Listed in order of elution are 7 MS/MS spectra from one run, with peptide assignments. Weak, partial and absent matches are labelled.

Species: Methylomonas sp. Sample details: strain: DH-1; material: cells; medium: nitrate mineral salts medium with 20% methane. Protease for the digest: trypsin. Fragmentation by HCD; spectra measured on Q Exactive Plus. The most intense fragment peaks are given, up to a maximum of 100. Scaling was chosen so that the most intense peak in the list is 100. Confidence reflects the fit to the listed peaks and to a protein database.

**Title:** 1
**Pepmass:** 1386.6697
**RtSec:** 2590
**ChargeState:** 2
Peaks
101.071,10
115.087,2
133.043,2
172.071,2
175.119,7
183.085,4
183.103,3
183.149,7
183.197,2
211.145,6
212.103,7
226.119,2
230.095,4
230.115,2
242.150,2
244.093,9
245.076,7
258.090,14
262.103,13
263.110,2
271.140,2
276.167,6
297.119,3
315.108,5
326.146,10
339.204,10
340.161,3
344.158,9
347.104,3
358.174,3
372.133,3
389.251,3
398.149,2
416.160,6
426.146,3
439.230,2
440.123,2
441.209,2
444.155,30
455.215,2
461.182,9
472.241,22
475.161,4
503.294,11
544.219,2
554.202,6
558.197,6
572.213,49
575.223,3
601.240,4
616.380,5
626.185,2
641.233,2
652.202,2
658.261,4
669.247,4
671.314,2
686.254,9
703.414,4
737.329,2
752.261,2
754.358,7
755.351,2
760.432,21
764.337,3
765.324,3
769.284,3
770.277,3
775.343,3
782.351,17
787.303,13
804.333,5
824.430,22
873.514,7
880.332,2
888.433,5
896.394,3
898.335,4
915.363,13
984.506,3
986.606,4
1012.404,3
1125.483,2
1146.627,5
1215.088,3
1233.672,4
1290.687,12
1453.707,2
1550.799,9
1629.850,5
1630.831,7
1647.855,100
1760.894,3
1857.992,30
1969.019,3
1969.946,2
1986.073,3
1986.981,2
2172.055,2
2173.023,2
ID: [Carbamidomethyl]-ATNPC[Carbamidomethyl]GEQPLPPYGSC[Carbamidomethyl]LLGSINLTR (70%)
Assignments:
175.119: y1
276.167: y2
389.251: y3
503.294: y4
616.380: y5
703.414: y6
760.432: y7
873.514: y8
986.606: y9
1146.627: y10
1233.672: y11
1290.687: y12
1550.799: y14
1647.855: y15
824.430: y15++
1857.992: y17
1986.073: y18
1215.088: y22++
230.115: b2
344.158: b3
441.209: b4
601.240: b5
658.261: b6
787.303: b7
915.363: b8
1012.404: b9
1629.850: y15-H2O
1630.831: y15-NH3
1969.019: y18-NH3
212.103: b2-H2O
326.146: b3-H2O
641.233: b6-NH3
769.284: b7-H2O
770.277: b7-NH3
898.335: b8-NH3
101.071: a1
183.149: PL-CO internal
211.145: PL internal
226.119: QP internal
230.095: PC[Carbamidomethyl]-CO internal
258.090: PC[Carbamidomethyl] internal
339.204: QPL internal
347.104: C[Carbamidomethyl]GE internal
358.174: PPY internal
372.133: NPC[Carbamidomethyl] internal
444.155: PC[Carbamidomethyl]GE internal
475.161: C[Carbamidomethyl]GEQ internal
572.213: PC[Carbamidomethyl]GEQ internal
133.043: Imm-C(cam)

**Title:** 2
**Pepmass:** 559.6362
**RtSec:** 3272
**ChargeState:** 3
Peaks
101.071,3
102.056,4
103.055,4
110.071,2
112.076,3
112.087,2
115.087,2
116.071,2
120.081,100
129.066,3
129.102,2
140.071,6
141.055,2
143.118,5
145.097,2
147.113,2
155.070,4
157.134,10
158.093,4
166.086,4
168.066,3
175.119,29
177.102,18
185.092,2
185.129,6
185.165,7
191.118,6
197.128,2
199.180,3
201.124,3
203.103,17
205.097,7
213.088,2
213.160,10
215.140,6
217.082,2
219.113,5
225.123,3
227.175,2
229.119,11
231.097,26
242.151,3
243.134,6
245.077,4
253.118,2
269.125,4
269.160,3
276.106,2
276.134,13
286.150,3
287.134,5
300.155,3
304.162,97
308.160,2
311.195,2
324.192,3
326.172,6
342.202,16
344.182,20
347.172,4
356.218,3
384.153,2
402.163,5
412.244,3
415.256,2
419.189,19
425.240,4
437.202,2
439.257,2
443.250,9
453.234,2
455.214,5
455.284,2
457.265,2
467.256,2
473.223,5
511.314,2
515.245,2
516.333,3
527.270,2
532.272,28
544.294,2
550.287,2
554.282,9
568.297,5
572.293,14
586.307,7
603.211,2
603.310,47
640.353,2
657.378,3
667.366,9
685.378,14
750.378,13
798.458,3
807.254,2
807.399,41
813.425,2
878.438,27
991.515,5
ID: TELVELLAGFAIDER picked at isotope +1 (99%)
Mods: none
Calculated mass: 1674.8829 Da
Explained intensity: 86%
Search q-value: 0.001
Assignments:
175.119: y1
304.162: y2
419.189: y3
532.272: y4
603.310: y5
750.378: y6
807.399: y7
878.438: y8
991.515: y9
231.097: b2
344.182: b3
443.250: b4
572.293: b5
685.378: b6
798.458: b7
158.093: y1-NH3
286.150: y2-H2O
287.134: y2-NH3
402.163: y3-NH3
515.245: y4-NH3
544.294: y10-NH3++
213.088: b2-H2O
326.172: b3-H2O
425.240: b4-H2O
554.282: b5-H2O
667.366: b6-H2O
203.103: a2
415.256: a4
657.378: a6
101.071: AG-CO internal
129.066: AG internal
157.134: LA-CO internal
177.102: GF-CO internal
185.129: LA internal
185.165: LV-CO internal
191.118: FA-CO internal
199.180: LL-CO internal
201.124: VE-CO internal
205.097: GF internal
213.160: LV internal
215.140: EL-CO internal
217.082: DE-CO internal
219.113: FA internal
225.123: EL-H2O internal
227.175: LL internal
229.119: VE internal
242.151: LAG internal
243.134: EL internal
245.077: DE internal
276.134: AGF internal
300.155: AID internal
324.192: ELV-H2O internal
342.202: ELV internal
347.172: AGFA internal
356.218: ELL internal
455.284: LVEL internal
102.056: Imm-E
112.087: Imm-R-NH3
120.081: Imm-F

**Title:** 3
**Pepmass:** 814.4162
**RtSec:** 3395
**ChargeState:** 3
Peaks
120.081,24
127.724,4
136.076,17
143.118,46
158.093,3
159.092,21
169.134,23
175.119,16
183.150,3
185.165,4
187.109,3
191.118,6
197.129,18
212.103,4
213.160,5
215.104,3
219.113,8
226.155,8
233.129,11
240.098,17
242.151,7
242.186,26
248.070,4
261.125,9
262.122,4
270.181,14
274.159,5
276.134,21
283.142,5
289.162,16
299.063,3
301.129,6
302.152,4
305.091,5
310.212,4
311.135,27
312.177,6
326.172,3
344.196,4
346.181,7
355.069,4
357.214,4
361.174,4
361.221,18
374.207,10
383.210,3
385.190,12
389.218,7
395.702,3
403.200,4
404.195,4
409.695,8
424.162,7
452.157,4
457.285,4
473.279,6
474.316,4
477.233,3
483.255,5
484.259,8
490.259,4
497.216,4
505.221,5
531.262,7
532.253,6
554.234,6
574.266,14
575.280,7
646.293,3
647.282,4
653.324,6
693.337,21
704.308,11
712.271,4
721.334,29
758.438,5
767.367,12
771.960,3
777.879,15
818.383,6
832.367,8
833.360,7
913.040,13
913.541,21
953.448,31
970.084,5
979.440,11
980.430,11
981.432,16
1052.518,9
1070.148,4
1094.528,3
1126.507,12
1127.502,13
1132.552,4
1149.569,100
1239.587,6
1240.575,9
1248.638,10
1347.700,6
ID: [Carbamidomethyl]-LVSC[Carbamidomethyl]GFPYLVVPVWNYESVR (75%)
Assignments:
175.119: y1
361.221: y3
490.259: y4
653.324: y5
767.367: y6
953.448: y7
477.233: y7++
1052.518: y8
1149.569: y9
1248.638: y10
1347.700: y11
270.181: b2
357.214: b3
574.266: b5
721.334: b6
818.383: b7
1094.528: b9
158.093: y1-NH3
344.196: y3-NH3
1132.552: y9-NH3
143.118: a1
242.186: a2
693.337: a6
169.134: VP-CO internal
185.165: LV-CO internal
187.109: VS internal
197.129: VP internal
213.160: LV internal
233.129: PY-CO internal
248.070: SC[Carbamidomethyl] internal
261.125: PY internal
301.129: WN internal
302.152: GFP internal
305.091: SC[Carbamidomethyl]G internal
374.207: PYL internal
383.210: PVW internal
452.157: SC[Carbamidomethyl]GF internal
473.279: PYLV internal
120.081: Imm-F
136.076: Imm-Y
159.092: Imm-W

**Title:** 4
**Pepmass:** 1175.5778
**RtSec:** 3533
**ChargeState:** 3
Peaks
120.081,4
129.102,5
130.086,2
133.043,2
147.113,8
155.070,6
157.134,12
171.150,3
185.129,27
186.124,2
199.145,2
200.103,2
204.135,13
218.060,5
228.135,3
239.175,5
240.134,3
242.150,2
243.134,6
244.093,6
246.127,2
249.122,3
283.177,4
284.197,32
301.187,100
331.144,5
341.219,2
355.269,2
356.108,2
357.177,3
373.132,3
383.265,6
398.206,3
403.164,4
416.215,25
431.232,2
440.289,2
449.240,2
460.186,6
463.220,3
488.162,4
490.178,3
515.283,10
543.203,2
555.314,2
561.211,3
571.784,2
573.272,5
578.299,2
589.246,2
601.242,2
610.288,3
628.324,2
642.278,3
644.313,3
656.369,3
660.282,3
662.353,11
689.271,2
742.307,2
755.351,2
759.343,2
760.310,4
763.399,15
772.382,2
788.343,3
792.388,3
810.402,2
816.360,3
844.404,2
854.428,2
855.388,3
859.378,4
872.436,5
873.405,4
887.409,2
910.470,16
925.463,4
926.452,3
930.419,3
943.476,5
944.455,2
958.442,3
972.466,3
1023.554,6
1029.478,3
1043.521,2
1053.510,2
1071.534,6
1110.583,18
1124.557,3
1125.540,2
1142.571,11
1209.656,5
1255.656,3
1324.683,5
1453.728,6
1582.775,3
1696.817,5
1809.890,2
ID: AIVVGDTDTAQALGC[Carbamidomethyl]LELNEEDVSLFTFVDPGK picked at isotope +1 (99%)
Mods: carbamidomethylation on C15
Calculated mass: 3522.7076 Da
Explained intensity: 79%
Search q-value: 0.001
Assignments:
147.113: y1
204.135: y2
301.187: y3
416.215: y4
515.283: y5
662.353: y6
763.399: y7
910.470: y8
1023.554: y9
1110.583: y10
1209.656: y11
1324.683: y12
1453.728: y13
1582.775: y14
1696.817: y15
1809.890: y16
185.129: b2
284.197: b3
383.265: b4
440.289: b5
555.314: b6
656.369: b7
872.436: b9
943.476: b10
1071.534: b11
1142.571: b12
1255.656: b13
129.102: y1-H2O
130.086: y1-NH3
186.124: y2-H2O
283.177: y3-H2O
398.206: y4-H2O
854.428: b9-H2O
925.463: b10-H2O
1124.557: b12-H2O
1125.540: b12-NH3
157.134: a2
355.269: a4
171.150: VV-CO internal
199.145: VV internal
200.103: AQ internal
218.060: GC[Carbamidomethyl] internal
228.135: LN internal
242.150: ALG internal
243.134: LE internal
244.093: NE internal
249.122: FT internal
331.144: LGC[Carbamidomethyl] internal
357.177: ELN internal
403.164: C[Carbamidomethyl]LE internal
449.240: SLFT internal
460.186: GC[Carbamidomethyl]LE internal
463.220: TFVD internal
488.162: NEED internal
120.081: Imm-F
133.043: Imm-C(cam)

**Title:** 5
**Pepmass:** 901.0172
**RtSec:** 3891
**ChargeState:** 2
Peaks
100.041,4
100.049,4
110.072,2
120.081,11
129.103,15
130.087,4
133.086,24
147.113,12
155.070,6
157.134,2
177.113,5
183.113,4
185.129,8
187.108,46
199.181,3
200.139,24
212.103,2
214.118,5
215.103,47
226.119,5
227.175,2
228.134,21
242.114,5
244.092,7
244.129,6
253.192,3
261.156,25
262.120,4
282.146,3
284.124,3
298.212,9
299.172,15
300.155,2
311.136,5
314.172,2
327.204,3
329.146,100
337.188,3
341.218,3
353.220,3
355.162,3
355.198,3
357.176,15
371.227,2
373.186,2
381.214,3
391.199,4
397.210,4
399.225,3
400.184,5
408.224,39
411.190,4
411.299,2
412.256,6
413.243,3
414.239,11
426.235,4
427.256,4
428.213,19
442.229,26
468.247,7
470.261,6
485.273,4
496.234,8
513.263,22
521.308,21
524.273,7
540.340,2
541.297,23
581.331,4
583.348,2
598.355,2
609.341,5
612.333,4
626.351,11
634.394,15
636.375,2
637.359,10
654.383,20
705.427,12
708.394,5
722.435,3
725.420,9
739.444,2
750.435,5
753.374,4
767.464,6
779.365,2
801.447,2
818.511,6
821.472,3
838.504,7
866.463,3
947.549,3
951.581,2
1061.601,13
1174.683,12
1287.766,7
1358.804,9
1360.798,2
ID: DVNIALINELALIFNK picked at isotope +1 (99%)
Mods: none
Calculated mass: 1799.0193 Da
Explained intensity: 70%
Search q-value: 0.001
Assignments:
147.113: y1
261.156: y2
408.224: y3
521.308: y4
634.394: y5
705.427: y6
818.511: y7
947.549: y8
1061.601: y9
1174.683: y10
1287.766: y11
1358.804: y12
215.103: b2
329.146: b3
442.229: b4
513.263: b5
626.351: b6
129.103: y1-H2O
130.087: y1-NH3
244.129: y2-NH3
391.199: y3-NH3
311.136: b3-H2O
187.108: a2
485.273: a5
598.355: a6
157.134: IA-CO internal
185.129: IA internal
199.181: LI-CO internal
200.139: NI-CO internal
214.118: VN internal
227.175: LI internal
228.134: NI internal
244.092: NE internal
262.120: FN internal
298.212: IAL internal
299.172: NIA internal
314.172: ELA internal
327.204: VNI internal
341.218: LIN internal
357.176: INE internal
411.299: IALI internal
412.256: NIAL internal
427.256: ELAL internal
428.213: NELA internal
470.261: LINE internal
120.081: Imm-F

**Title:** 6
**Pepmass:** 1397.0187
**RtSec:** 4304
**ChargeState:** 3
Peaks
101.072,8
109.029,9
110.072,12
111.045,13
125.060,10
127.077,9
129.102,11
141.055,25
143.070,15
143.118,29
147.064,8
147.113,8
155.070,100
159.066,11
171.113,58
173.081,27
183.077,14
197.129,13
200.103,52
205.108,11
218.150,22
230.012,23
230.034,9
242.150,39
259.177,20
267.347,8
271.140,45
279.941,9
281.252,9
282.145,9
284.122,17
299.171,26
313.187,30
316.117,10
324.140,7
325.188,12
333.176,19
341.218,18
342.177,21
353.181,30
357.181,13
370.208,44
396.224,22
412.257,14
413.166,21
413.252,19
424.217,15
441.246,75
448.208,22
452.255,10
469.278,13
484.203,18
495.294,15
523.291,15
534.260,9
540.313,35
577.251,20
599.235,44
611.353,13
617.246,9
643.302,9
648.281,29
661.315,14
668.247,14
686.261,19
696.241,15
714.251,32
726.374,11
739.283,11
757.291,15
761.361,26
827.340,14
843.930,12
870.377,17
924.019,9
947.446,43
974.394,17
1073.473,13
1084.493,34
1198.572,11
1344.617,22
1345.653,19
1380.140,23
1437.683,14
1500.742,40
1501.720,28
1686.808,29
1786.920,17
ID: AVAQAVADSVEDGTIPADEADDLFVSVGVFIHWLAEDDAK picked at isotope +3 (90%)
Mods: none
Calculated mass: 4185.0066 Da
Explained intensity: 48%
Assignments:
147.113: y1
218.150: y2
333.176: y3
448.208: y4
577.251: y5
648.281: y6
761.361: y7
947.446: y8
1084.493: y9
1500.742: y13
843.930: y15++
1380.140: y25++
171.113: b2
242.150: b3
370.208: b4
441.246: b5
540.313: b6
611.353: b7
726.374: b8
129.102: y1-H2O
353.181: b4-NH3
424.217: b5-NH3
523.291: b6-NH3
143.118: a2
413.252: a5
271.140: AQA internal
284.122: PAD internal
299.171: VAQ internal
413.166: PADE internal
484.203: PADEA internal
599.235: PADEAD internal
101.072: Imm-Q
110.072: Imm-H

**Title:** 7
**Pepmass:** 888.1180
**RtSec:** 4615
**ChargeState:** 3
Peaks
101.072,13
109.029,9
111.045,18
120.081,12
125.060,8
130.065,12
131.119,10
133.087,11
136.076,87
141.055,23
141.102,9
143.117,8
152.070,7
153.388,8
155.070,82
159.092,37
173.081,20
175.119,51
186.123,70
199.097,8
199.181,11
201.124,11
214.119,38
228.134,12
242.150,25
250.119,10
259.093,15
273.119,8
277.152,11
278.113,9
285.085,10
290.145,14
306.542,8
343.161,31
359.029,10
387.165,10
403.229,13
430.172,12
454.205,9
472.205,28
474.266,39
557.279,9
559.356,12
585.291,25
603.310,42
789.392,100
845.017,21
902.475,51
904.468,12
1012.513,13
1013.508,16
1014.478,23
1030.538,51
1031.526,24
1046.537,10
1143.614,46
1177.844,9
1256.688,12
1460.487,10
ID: NVEELQWDLNYLLQLWEAIDR picked at isotope +2 (98%)
Mods: none
Calculated mass: 2659.3282 Da
Explained intensity: 66%
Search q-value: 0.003
Assignments:
175.119: y1
290.145: y2
403.229: y3
474.266: y4
603.310: y5
789.392: y6
902.475: y7
1030.538: y8
1143.614: y9
1256.688: y10
214.119: b2
343.161: b3
472.205: b4
585.291: b5
273.119: y2-NH3
1012.513: y8-H2O
1013.508: y8-NH3
186.123: a2
228.134: LN internal
242.150: LQ internal
250.119: NY-CO internal
259.093: EE internal
278.113: NY internal
387.165: WEA internal
430.172: QWD internal
101.072: Imm-Q
136.076: Imm-Y
159.092: Imm-W